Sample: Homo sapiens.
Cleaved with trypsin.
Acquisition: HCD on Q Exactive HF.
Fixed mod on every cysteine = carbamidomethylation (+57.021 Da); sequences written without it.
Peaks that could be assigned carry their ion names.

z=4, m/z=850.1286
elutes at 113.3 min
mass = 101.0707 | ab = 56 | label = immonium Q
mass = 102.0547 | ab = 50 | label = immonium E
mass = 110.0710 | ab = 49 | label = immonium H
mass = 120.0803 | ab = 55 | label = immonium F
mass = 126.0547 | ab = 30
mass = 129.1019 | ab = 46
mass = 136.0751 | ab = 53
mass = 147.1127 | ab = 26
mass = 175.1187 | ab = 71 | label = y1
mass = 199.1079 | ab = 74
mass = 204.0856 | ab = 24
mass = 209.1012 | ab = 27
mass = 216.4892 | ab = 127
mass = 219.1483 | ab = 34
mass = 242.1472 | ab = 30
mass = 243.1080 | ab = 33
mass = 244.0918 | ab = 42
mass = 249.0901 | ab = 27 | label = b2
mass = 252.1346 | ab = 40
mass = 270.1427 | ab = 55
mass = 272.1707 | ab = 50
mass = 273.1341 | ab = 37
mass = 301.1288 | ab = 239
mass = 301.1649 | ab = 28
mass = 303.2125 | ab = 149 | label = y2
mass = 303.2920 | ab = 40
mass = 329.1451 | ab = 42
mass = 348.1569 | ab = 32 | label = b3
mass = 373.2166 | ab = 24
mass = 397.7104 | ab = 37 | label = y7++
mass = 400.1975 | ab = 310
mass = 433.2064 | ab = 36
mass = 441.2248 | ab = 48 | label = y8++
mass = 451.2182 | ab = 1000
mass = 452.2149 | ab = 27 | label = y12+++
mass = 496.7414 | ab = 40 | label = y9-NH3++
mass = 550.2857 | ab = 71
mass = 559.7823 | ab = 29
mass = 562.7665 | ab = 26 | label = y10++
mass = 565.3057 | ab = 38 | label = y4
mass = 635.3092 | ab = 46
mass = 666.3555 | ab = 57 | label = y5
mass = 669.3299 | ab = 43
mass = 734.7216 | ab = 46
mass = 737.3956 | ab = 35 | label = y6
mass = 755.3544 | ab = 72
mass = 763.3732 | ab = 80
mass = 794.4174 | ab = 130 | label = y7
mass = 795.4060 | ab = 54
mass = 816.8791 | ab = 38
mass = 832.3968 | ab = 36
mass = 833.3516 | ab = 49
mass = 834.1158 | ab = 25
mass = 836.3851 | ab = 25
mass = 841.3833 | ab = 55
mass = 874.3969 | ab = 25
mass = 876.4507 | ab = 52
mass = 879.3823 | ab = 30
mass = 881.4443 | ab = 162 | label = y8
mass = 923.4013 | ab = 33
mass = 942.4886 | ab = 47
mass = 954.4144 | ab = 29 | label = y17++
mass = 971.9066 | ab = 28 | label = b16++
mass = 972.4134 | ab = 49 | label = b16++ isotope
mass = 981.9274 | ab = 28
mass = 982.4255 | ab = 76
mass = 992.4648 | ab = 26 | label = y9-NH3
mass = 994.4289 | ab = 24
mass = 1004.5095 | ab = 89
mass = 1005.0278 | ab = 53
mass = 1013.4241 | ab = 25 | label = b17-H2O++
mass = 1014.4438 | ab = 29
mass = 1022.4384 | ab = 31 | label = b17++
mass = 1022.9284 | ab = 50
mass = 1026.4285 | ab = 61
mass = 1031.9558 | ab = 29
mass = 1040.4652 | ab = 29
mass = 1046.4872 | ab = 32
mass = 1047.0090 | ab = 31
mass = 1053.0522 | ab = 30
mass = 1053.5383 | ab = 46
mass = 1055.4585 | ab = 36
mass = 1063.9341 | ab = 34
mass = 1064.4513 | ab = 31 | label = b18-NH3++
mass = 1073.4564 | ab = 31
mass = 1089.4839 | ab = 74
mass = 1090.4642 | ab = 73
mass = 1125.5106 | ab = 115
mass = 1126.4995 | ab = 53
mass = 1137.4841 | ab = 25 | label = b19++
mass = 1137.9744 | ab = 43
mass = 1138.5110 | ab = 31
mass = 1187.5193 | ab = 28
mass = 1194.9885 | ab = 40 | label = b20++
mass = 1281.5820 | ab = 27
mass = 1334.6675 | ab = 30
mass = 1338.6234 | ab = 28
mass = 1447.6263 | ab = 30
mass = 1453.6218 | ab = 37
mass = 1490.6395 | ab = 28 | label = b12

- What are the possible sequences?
  M(+15.99)TVAHMWFDNQIHEADTTEDQSGATFDKR
Posterior probability: 0.95
Next best: -

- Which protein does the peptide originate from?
  Sodium/potassium-transporting ATPase subunit alpha-2 (ATP1A2, P50993), residues 384 to 412.

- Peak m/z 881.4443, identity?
  The peak at m/z 881.4443 belongs to y8, i.e. the last 8 residues (SGATFDKR), charge 1+.

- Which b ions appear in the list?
  b2, b3, b12, b16, b17, b19 and b20.